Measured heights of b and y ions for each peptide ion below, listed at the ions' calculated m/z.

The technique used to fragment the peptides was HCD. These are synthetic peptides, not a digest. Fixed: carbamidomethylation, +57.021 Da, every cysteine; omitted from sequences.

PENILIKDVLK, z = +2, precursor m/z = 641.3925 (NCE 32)
147.113(53) y1+
227.103(71) b2+
260.197(25) y2+
341.146(100) b3+
359.265(22) y3+
454.230(44) b4+
462.263(14) b8++
474.292(18) y4+
511.798(5) b9++
528.345(19) y9++
567.314(36) b5+
592.866(16) y10++
602.387(42) y5+
680.398(16) b6+
715.471(54) y6+
808.493(2) b7+
828.555(87) y7+
923.520(19) b8+
941.639(22) y8+
1022.588(18) b9+
1055.682(63) y9+
1135.672(12) b10+
1184.725(19) y10+

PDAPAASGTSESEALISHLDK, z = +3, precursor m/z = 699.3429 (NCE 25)
147.113(7) y1+
213.087(57) b2+
262.140(9) y2+
284.124(85) b3+
356.703(2) y6++
375.224(5) y3+
381.177(3) b4+
413.245(5) y7++
448.764(7) y8++
452.214(11) b5+
512.283(8) y4+
513.285(5) y9++
523.251(18) b6+
556.801(8) y10++
599.315(30) y5+
610.283(9) b7+
621.322(3) y11++
664.838(4) y12++
712.399(30) y6+
743.873(9) y14++
768.352(5) b9+
787.389(19) y15++
822.907(16) y16++
825.483(16) y7+
855.384(3) b10+
858.426(11) y17++
896.520(12) y8+
906.952(100) y18++
917.945(3) b19++
942.471(29) y19++
975.458(6) b20++
984.427(5) b11+
999.984(13) y20++
1025.563(5) y9+
1112.595(9) y10+
1200.501(4) b13+
1241.637(3) y11+
1271.539(5) b14+
1328.669(3) y12+
1384.623(2) b15+

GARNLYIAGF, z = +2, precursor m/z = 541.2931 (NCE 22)
129.066(2) b2+
166.086(59) y1+
223.108(83) y2+
285.167(1) b3+
294.145(45) y3+
338.182(4) b6++
394.724(10) b7++
399.210(1) b4+
407.229(10) y4+
430.243(14) b8++
458.754(17) b9++
512.294(9) b5+
512.782(1) y9++
570.292(4) y5+
675.357(33) b6+
788.441(97) b7+
859.478(100) b8+
916.500(41) b9+

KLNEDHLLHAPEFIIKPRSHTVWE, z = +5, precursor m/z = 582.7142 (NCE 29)
148.060(100) y1+
242.186(8) b2+
334.140(47) y2+
367.533(4) b9+++
369.182(14) b6++
425.725(13) b7++
482.267(11) b8++
550.796(33) b9++
586.315(34) b10++
600.299(15) b5+
626.844(9) y10++
683.385(7) y11++
699.362(16) b12++
737.358(14) b6+
772.896(23) b13++
821.441(16) y13++
829.438(15) b14++
885.981(9) b15++
963.526(17) b8+
1011.501(5) y8+
1171.622(7) b10+

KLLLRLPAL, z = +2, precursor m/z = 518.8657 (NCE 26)
132.102(14) y1+
242.186(14) b2+
300.192(10) y3+
355.270(7) b3+
413.276(3) y4+
417.800(5) b7++
453.318(19) b8++
468.354(3) b4+
569.377(13) y5+
624.456(2) b5+
682.461(31) y6+
737.540(10) b6+
795.545(100) y7+
905.629(2) b8+
908.629(72) y8+

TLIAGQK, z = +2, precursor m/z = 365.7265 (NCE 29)
147.113(15) y1+
215.139(49) b2+
258.661(3) y5++
275.171(5) y2+
328.223(3) b3+
332.193(36) y3+
403.230(66) y4+
516.314(100) y5+
629.398(5) y6+

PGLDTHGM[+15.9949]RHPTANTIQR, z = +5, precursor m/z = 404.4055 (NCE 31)
155.081(11) b2+
175.119(19) y1+
268.166(2) b3+
303.178(100) y2+
383.193(18) b4+
416.262(11) y3+
439.544(4) b12+++
463.223(6) b13+++
484.240(13) b5+
491.232(2) b9++
501.237(12) b14+++
559.762(8) b10++
597.329(11) y10++
751.352(9) b14++

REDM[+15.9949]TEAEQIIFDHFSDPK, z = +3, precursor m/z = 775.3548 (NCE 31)
147.113(16) y1+
244.166(100) y2+
401.178(6) b3+
425.174(2) b7++
489.695(6) b8++
553.725(4) b9++
610.267(4) b10++
649.261(3) b5+
730.352(7) y6+
778.304(10) b6+
845.379(6) y7+
849.341(9) b7+
866.386(3) b14++
978.383(6) b8+
992.447(15) y8+
1040.949(68) b17++
1105.531(12) y9+
1106.442(16) b9+
1218.615(4) y10+
1219.526(7) b10+
1332.610(4) b11+

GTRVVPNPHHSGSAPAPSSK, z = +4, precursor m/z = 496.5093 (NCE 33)
147.113(16) y1+
159.076(9) b2+
209.618(12) y4++
293.663(57) y6++
305.687(9) b6++
321.177(13) y3+
401.209(8) y9++
418.230(100) y4+
442.894(9) b13+++
489.267(22) y5+
513.314(32) b5+
581.784(8) y12++
586.320(64) y6+
591.810(10) b11++
620.321(19) b12++
630.310(22) y13++
663.837(41) b13++
699.355(68) b14++

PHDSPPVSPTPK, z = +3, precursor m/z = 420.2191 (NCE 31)
147.113(49) y1+
173.110(12) y3++
221.637(10) y4++
235.119(27) b2+
244.166(100) y2+
267.619(35) b5++
316.145(28) b6++
345.213(18) y3+
437.178(68) b4+
442.266(16) y4+
529.298(92) y5+
534.231(96) b5+
628.366(23) y6+
725.419(22) y7+

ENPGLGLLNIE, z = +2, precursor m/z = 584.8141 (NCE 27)
148.060(74) y1+
244.093(24) b2+
261.145(72) y2+
375.187(13) y3+
398.167(10) b4+
488.271(20) y4+
511.251(20) b5+
568.273(12) b6+
658.377(7) y6+
681.357(66) b7+
794.441(53) b8+
908.484(100) b9+
925.535(45) y9+
1021.568(20) b10+

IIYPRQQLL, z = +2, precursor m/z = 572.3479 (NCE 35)
132.102(4) y1+
227.175(32) b2+
245.186(3) y2+
377.732(2) y6++
390.239(1) b3+
450.259(1) b7++
459.264(3) y7++
515.806(2) y8++
643.393(1) b5+
657.404(4) y5+
754.457(78) y6+
771.451(1) b6+
899.510(13) b7+
917.520(100) y7+
1012.594(2) b8+
1030.604(12) y8+